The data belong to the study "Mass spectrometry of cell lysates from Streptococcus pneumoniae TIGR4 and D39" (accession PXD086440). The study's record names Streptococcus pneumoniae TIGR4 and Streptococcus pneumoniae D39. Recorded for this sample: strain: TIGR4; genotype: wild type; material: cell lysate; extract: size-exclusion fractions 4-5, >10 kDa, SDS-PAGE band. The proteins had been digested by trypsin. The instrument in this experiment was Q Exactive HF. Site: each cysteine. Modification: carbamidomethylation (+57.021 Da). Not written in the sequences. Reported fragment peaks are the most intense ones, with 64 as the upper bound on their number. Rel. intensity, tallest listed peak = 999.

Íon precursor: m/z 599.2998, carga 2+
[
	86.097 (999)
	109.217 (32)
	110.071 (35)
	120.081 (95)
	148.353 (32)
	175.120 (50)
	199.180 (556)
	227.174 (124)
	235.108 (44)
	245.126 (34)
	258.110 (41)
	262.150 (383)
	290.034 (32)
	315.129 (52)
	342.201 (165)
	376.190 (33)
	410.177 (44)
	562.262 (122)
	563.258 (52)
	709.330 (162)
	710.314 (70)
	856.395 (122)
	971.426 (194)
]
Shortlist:
- IIDFFANDSR [0.99]
Elemental formula: C54H80N14O17 | Intensity explained: 88% | Backbone bonds with an ion: 6 of 9 | Taxon: Streptococcus pneumoniae | Order not shown by the fragments: A6-D8
Ion assignments: 86.097 is L/I immonium; 120.081 is F immonium; 175.120 is y1; 199.180 is a2; 227.174 is b2; 245.126 is y2-NH3; 262.150 is y2; 342.201 is b3; 376.190 is internal IDF; 562.262 is y5; 709.330 is y6; 856.395 is y7; 971.426 is y8